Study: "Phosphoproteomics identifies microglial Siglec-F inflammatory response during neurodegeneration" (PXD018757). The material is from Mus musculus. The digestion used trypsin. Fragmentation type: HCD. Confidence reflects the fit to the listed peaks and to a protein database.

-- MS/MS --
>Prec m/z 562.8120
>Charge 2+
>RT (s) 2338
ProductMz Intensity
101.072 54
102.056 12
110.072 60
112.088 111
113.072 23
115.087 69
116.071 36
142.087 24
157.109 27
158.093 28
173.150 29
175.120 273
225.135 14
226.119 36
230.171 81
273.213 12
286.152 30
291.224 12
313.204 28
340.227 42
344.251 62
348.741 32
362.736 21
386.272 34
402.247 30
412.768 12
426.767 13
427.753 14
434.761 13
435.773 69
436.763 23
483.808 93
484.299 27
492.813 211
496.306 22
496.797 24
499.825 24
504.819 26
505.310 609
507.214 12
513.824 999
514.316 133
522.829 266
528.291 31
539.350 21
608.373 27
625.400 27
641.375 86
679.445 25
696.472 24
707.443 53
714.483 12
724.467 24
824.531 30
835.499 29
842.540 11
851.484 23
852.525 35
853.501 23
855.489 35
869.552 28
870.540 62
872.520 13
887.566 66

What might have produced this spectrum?
(tmt)-RLGS(ph)VQR
Probability: 0.99
Other possibilities: none

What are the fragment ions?
513.824 → p-H3PO4++
175.120 → y1
112.088 → Imm-R-NH3
641.375 → y6-H3PO4
230.171 → tag ion
101.072 → Imm-Q
852.525 → b6-H3PO4
386.272 → b1
528.291 → y5-H3PO4
286.152 → y2-NH3
402.247 → y3
158.093 → y1-NH3
313.204 → b4-H3PO4++
625.400 → b4-H3PO4
157.109 → y1-H2O
724.467 → b5-H3PO4
362.736 → b5-H3PO4++
539.350 → b3-NH3
426.767 → b6-H3PO4++

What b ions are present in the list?
b1.

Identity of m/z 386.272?
That's b1 at m/z 386.272, in other words the first residue (R), charge 1+.